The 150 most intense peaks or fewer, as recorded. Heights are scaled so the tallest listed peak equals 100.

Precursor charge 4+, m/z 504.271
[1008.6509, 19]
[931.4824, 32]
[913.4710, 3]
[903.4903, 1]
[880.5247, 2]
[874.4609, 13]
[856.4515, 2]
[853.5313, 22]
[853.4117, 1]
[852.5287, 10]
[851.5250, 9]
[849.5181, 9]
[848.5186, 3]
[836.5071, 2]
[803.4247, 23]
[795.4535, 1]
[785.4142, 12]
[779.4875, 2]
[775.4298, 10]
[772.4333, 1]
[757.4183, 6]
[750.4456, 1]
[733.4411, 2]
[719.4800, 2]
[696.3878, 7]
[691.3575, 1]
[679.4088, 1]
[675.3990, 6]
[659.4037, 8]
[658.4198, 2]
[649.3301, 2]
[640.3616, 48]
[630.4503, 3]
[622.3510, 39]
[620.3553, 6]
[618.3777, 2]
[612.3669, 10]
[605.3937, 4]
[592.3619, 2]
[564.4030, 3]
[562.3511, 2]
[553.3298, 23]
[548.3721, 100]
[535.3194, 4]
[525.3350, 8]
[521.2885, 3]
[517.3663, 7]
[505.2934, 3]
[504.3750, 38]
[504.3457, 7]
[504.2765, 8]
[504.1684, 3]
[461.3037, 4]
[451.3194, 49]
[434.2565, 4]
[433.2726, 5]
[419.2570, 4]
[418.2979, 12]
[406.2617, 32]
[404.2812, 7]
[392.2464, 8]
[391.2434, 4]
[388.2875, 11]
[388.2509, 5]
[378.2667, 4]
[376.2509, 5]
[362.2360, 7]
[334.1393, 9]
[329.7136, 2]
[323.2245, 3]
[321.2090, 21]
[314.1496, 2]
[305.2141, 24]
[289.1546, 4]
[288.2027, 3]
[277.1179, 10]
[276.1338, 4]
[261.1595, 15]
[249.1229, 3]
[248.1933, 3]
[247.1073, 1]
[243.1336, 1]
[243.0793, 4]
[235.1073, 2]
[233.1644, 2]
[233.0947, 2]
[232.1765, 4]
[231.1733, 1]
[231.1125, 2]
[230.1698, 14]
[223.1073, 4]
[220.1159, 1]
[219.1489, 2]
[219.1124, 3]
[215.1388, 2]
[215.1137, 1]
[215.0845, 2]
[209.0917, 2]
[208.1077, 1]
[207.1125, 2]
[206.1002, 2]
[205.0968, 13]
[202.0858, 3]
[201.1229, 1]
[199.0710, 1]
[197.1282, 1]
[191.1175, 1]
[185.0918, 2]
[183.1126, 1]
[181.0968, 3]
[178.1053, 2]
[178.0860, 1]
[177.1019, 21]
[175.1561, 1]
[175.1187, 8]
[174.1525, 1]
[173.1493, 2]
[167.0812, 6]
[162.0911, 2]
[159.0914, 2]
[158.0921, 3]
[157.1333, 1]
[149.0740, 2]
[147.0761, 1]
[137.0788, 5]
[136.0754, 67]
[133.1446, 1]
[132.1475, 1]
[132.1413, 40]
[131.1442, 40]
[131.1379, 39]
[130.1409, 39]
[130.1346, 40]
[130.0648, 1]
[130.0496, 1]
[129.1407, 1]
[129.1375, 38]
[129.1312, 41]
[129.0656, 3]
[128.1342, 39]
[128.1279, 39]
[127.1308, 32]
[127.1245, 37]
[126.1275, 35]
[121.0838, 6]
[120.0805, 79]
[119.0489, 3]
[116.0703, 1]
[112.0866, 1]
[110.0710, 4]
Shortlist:
- (tmtpro)-TFSYAGFEMQPK(tmtpro) (99%)
Mods: a TMTpro tag on the N-terminus and a TMTpro tag on K12
Source protein: T-complex protein 1 subunit eta (Cct7, P80313)
Residues: 219-230
Marked peaks:
120.0805: immonium F
121.0838: immonium F M+1
126.1275: tag reporter
127.1245: tag reporter
127.1308: tag reporter
128.1279: tag reporter
128.1342: tag reporter
129.0656: internal AG
129.1312: tag reporter
129.1375: tag reporter
129.1407: tag reporter
130.1346: tag reporter
130.1409: tag reporter
131.1379: tag reporter
131.1442: tag reporter
132.1413: tag reporter
132.1475: tag reporter
133.1446: tag reporter
136.0754: immonium Y
137.0788: immonium Y M+1
177.1019: internal GF-CO
178.1053: internal GF-CO M+1
205.0968: internal GF
206.1002: internal GF M+1
207.1125: internal FS-CO
235.1073: internal FS
249.1229: internal FE-CO
276.1338: internal AGF
277.1179: internal FE
305.2141: whole tag
334.1393: internal GFE
378.2667: a1
406.2617: b1
451.3194: y1
525.3350: a2
535.3194: b2-H2O
548.3721: y2
553.3298: b2
612.3669: a3
622.3510: b3-H2O
640.3616: b3
658.4198: y3-H2O
659.4037: y3-NH3
775.4298: a4
785.4142: b4-H2O
803.4247: b4
856.4515: b5-H2O
874.4609: b5
903.4903: a6
913.4710: b6-H2O
931.4824: b6

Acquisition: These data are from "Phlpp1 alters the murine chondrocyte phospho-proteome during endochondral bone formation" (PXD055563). The sample originates from Mus musculus. Recorded for this sample: material: chondrocytes; extract: total protein (unenriched); fraction: 01. Peptides were generated by digestion with trypsin. Instrument = Orbitrap Fusion Lumos.